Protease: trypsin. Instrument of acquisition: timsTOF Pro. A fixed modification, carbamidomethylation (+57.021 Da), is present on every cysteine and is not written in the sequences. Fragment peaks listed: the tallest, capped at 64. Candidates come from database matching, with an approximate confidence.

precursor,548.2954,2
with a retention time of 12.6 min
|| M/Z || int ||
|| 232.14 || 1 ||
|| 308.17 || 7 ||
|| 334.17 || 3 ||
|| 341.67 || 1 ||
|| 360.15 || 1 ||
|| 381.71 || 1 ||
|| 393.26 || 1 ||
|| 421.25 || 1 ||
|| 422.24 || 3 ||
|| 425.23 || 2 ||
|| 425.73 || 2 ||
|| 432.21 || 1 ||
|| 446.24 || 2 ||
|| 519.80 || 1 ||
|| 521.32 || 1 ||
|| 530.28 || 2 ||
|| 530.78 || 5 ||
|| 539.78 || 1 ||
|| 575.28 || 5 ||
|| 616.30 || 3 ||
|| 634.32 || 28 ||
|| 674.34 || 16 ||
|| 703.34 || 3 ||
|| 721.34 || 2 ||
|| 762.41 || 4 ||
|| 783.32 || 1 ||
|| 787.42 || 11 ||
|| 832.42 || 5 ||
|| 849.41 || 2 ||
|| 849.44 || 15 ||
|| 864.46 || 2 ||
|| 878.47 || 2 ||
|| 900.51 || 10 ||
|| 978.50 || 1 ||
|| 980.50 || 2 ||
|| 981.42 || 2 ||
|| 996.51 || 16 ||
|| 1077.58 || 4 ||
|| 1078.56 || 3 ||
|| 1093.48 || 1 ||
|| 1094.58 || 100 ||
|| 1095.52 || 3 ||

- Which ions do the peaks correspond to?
    422.24 y(3) +FQK
  634.32 y(5) +PD
  762.41 y(6) +K
  381.71 y(6)^2
  849.44 y(7) +S
  425.23 y(7)^2
  996.51 y(8) +F
  334.17 b(3) +VFS
  674.34 b(6) +KPD
  832.42 y(7)-NH3
  978.50 y(8)-H2O
  539.78 parent-NH3^2
  360.15 internal PDF

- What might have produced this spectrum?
  VFSKPDFQK (prob. 99%)

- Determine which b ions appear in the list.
  b3 and b6.

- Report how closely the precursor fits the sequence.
  The m/z should be 548.2953 in theory, so the error is +0.2 ppm.